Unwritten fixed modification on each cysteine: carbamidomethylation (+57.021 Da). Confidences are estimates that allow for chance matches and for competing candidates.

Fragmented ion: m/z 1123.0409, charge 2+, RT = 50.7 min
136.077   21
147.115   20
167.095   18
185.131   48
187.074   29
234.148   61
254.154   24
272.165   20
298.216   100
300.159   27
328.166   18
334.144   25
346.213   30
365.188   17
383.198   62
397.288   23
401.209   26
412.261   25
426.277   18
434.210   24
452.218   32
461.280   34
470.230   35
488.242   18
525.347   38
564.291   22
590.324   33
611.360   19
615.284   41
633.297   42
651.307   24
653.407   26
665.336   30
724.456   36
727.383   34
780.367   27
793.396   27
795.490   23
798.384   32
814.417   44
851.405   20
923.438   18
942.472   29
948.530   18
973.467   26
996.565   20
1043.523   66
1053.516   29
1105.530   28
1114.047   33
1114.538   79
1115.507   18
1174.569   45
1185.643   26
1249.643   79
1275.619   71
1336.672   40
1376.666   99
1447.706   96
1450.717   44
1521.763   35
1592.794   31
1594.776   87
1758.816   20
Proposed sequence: EGITSYFATTMTQSHENISK (confident)
PTMs: none
Elemental formula: C96H149N25O35S
Calculated monoisotopic mass: 2244.0369 Da
Mass error: +13.5 ppm
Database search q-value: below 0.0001
Taxon: Carnobacterium divergens
Observed mass: 2244.067 Da
Order not shown by the fragments: E1-G2, N17-I18
Ion assignments:
  147.115 y1 +K
  234.148 y2 +S
  461.280 y4 +NI
  590.324 y5 +E
  727.383 y6 +H
  814.417 y7 +S
  942.472 y8 +Q
  1043.523 y9 +T
  1174.569 y10 +M
  1275.619 y11 +T
  1376.666 y12 +T
  1447.706 y13 +A
  1594.776 y14 +F
  973.467 y17 2+ +TSY
  187.074 b2 +EG
  300.159 b3 +I
  401.209 b4 +T
  488.242 b5 +S
  651.307 b6 +Y
  798.384 b7 +F
  383.198 b4-H2O
  470.230 b5-H2O
  633.297 b6-H2O
  780.367 b7-H2O
  851.405 b8-H2O
  272.165 a3
  1114.047 parent-H2O 2+
  1114.538 parent-NH3 2+
  136.077 Imm-Y
Probable second peptide in the scan: AILVGAQAANSPVM(+15.99)IQTSMGAAK/2 at m/z 1123.10, with b2 185.131, b3 298.216, y4 346.213, b4 397.288, b6 525.347, y6 564.291, b7 653.407, y7 665.336, y8 793.396, b11 996.565, y10 1053.516, y12 1249.643, y13 1336.672, y14 1450.717, y15 1521.763, y16 1592.794

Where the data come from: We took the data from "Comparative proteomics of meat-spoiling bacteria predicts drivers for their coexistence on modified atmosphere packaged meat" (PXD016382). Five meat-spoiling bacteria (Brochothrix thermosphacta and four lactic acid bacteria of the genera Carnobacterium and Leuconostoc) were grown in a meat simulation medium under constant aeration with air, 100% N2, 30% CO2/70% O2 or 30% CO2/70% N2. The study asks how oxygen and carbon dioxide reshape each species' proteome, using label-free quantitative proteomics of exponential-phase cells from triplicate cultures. Conditions of this sample: material: bacterial cells; medium: meat simulation medium; time: exponential growth phase. The peptides come from proteins digested with trypsin. Instrument used: Q Exactive HF-X. Fragmentation used: HCD.